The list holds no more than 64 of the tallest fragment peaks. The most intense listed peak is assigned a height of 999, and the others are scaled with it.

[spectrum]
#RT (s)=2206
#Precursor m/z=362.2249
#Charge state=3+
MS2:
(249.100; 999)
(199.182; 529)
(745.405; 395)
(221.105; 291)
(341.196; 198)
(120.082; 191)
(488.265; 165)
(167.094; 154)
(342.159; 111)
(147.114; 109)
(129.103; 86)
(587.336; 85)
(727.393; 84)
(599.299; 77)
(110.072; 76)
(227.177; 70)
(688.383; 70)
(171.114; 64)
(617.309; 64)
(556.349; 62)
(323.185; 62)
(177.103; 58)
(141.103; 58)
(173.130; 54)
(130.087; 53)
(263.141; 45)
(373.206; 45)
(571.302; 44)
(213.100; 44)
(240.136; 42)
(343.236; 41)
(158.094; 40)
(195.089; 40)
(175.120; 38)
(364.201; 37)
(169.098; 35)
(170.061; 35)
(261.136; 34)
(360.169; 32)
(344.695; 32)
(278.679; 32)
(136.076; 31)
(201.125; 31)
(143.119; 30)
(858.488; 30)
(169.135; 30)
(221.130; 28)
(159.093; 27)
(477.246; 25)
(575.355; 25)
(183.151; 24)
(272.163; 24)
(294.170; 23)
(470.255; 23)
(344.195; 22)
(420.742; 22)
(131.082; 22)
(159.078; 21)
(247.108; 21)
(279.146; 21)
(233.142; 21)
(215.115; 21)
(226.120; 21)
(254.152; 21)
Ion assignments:
mz,ion
147.114,y1 +K
341.196,y2 +H(cam)
488.265,y3 +F
587.336,y4 +V
294.170,y4(2+)
688.383,y5 +T
344.695,y5(2+)
745.405,y6 +G
373.206,y6(2+)
858.488,y7 +I
227.177,b2 +LL
129.103,y1-H2O
130.087,y1-NH3
323.185,y2-H2O
470.255,y3-H2O
727.393,y6-H2O
364.201,y6-H2O(2+)
420.742,y7-H2O(2+)
199.182,a2
131.082,internal GT-CO
143.119,internal IG-CO
159.078,internal GT
171.114,internal IG
173.130,internal TV-CO
201.125,internal TV
254.152,internal IGT-H2O
272.163,internal IGT
342.159,internal FH(cam)
110.072,imm H
120.082,imm F
Candidate: LLIGTVFH(cam)K
How sure: 85%
Modifications: carbamidomethylation on H8
Precursor error: +8.1 ppm
Intensity explained: 52%
Backbone bonds with an ion: 7 of 8
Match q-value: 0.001
Observed mass: 1083.653 Da
Stretches of unproven order: none

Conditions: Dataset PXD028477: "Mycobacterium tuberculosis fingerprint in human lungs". The study covers Homo sapiens and Mycobacterium tuberculosis H37Rv. Proof-of-concept study testing whether pulmonary tuberculosis can be diagnosed from exhaled breath condensate (EBC) by detecting Mycobacterium tuberculosis lipids, lipoarabinomannan and proteins. Label-free proteomics compared individual EBCs from smear-positive adult TB patients and culture- or smear-positive children with healthy adults, healthy children and adults with bacterial pneumonia, and followed some children during anti-TB treatment. The sample: material: exhaled breath condensate; extract: total protein, trypsin digest. Peptides were generated by digestion with trypsin. The data come from Q Exactive HF-X.